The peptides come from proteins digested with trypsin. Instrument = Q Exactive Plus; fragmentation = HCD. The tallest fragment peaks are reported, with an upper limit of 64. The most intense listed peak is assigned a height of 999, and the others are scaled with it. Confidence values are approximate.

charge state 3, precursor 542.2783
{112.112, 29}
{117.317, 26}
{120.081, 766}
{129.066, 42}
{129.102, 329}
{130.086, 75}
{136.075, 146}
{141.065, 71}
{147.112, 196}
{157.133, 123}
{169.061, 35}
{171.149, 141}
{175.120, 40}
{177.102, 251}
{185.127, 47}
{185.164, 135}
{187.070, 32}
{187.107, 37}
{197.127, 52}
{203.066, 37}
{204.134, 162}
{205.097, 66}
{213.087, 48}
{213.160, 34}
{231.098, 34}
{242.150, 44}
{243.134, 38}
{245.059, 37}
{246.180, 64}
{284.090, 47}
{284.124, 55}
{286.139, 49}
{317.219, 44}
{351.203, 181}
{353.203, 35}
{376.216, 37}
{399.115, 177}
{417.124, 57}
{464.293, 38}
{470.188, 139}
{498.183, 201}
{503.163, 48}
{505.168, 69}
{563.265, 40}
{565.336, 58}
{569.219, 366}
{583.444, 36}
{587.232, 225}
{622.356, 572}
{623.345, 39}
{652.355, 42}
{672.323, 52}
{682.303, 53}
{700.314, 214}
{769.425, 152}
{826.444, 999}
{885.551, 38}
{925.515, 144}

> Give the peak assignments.
147.11 y1 | 246.18 y2 | 317.22 y3 | 464.29 y4 | 565.34 y5 | 622.36 y6 | 769.43 y7 | 826.44 y8 | 925.52 y9 | 187.07 b2 | 417.12 b4 | 587.23 b6 | 700.31 b7 | 129.10 y1-18 | 130.09 y1-17 | 376.22 y7-18(2+) | 169.06 b2-18 | 284.09 b3-18 | 399.12 b4-18 | 498.18 b5-18 | 569.22 b6-18 | 682.30 b7-18 | 672.32 a7 | 157.13 int AL-28 | 177.10 int GF-28 | 185.13 int AL | 185.16 int LV-28 | 205.10 int GF | 213.16 int LV | 286.14 int DVA | 120.08 Imm-F

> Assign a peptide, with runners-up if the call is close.
EGDDVALVGFGTFAVK - 99%

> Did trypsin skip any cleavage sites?
No site was missed.

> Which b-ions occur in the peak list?
b2, b4, b6 and b7.

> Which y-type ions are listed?
y1, y2, y3, y4, y5, y6, y7, y8 and y9.

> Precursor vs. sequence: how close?
Theoretical m/z 542.2788; mass error -0.8 ppm.